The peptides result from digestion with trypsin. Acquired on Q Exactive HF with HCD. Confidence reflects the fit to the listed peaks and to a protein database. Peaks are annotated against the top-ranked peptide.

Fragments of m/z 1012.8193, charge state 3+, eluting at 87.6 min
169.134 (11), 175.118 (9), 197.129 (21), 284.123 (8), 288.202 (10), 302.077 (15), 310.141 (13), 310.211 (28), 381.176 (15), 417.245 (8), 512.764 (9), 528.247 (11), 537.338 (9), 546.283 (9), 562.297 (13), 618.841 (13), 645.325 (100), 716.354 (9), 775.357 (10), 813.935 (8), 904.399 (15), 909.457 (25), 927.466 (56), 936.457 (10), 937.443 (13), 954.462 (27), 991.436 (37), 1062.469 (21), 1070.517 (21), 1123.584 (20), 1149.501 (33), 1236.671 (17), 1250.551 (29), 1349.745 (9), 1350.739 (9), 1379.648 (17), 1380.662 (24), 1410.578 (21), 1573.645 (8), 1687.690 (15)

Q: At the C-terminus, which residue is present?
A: Arginine (R)

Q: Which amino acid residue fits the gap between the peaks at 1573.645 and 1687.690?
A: Delta = 114.045; match: asparagine (N) (residue mass 114.043).

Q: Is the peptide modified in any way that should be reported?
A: Yes. Modification list: carbamidomethylation on C16.

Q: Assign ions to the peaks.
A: 175.12 = y1; 288.20 = y2; 417.25 = y3; 546.28 = y4; 775.36 = y6; 904.40 = y7; 991.44 = y8; 1062.47 = y9; 1149.50 = y10; 1250.55 = y11; 1410.58 = y12; 1573.65 = y13; 1687.69 = y14; 927.47 = b9; 512.76 = b10^2; 1123.58 = b11; 562.30 = b11^2; 1236.67 = b12; 618.84 = b12^2; 1349.75 = b13; 813.94 = b15^2; 909.46 = b9-H2O; 169.13 = internal VP-CO; 197.13 = internal VP; 310.21 = internal PVL; 537.34 = internal PVLIN; 1350.74 = b13 iso1

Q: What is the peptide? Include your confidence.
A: FGTHLGNTVPVLINYC[+57.0215]TSASENDEELR
Conf.: 0.99

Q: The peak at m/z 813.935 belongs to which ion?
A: Ion b15^2 is the peak at m/z 813.935: the first 15 residues (FGTHLGNTVPVLINY), charge 2+.

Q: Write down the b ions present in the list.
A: b9, b10, b11, b12, b13 and b15.

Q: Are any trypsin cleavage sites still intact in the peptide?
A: Missed cleavages: none.

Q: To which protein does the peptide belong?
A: Cullin-associated NEDD8-dissociated protein 1 (CAND1, Q8L5Y6), residues 246 to 272; the same sequence is also encoded elsewhere (other genes: 4).